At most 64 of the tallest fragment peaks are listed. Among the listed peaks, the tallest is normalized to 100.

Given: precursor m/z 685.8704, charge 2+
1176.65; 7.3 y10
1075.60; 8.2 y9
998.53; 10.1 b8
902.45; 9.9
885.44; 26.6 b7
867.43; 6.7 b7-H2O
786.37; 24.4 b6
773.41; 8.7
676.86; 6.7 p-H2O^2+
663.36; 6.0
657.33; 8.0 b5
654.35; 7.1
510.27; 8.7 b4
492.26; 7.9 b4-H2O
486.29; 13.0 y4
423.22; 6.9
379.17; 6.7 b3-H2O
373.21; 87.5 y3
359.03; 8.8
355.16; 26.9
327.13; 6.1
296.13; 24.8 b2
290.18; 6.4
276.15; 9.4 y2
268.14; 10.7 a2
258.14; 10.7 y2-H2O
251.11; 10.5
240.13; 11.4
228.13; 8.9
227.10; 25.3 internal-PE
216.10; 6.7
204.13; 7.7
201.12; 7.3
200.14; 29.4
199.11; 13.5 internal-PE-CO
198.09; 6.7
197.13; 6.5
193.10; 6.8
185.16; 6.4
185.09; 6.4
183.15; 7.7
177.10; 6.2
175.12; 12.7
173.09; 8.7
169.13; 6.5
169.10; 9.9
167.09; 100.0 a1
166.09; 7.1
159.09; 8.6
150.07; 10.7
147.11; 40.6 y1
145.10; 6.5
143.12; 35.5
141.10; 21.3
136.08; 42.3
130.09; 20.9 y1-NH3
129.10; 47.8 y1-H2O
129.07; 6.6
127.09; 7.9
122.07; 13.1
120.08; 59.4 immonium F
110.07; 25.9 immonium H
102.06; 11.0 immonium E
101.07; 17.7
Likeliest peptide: H[Carbamidomethyl]TTIFEVLPEK 0.45; alternatively [Carbamidomethyl]-HTTIFEVLPEK 0.40
The fragments leave the site open.
Observed mass: 1369.726 Da

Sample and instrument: Sample details: material: liver. The enzyme used for digestion was trypsin. Fragmentation was carried out by HCD.